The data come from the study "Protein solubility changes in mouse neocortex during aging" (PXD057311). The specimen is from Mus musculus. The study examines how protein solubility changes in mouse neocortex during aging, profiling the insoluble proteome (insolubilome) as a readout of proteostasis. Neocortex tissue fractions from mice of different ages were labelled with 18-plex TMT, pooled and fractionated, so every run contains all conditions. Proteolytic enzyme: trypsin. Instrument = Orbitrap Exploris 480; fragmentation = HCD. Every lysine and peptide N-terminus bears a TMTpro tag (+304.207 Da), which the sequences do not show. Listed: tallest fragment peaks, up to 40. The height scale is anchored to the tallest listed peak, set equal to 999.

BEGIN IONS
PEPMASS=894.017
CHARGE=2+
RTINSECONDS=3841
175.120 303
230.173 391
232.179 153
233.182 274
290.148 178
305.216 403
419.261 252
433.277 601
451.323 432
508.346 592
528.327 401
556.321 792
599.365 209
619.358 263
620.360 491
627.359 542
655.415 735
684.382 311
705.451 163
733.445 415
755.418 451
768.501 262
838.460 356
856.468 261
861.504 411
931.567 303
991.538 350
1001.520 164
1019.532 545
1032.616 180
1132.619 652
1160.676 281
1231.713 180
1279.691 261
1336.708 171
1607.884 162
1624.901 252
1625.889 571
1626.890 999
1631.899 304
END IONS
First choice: GGHAGATYIFGK
Certainty: confident
Close rivals: -
Mods: only the fixed ones
Cleavages seen: 10 of 11
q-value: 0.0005
Measured neutral mass: 1786.019 Da
Stretches of unproven order: G1-G2
Peak assignments:
  451.323 y1
  508.346 y2
  655.415 y3
  768.501 y4
  931.567 y5
  1032.616 y6
  1160.676 y8
  1231.713 y9
  419.261 b2
  556.321 b3
  627.359 b4
  684.382 b5
  755.418 b6
  856.468 b7
  1019.532 b8
  1132.619 b9
  1279.691 b10
  1336.708 b11
  838.460 b7-H2O
  1001.520 b8-H2O
  528.327 a3
  599.365 a4
  991.538 a8
  305.216 tag ion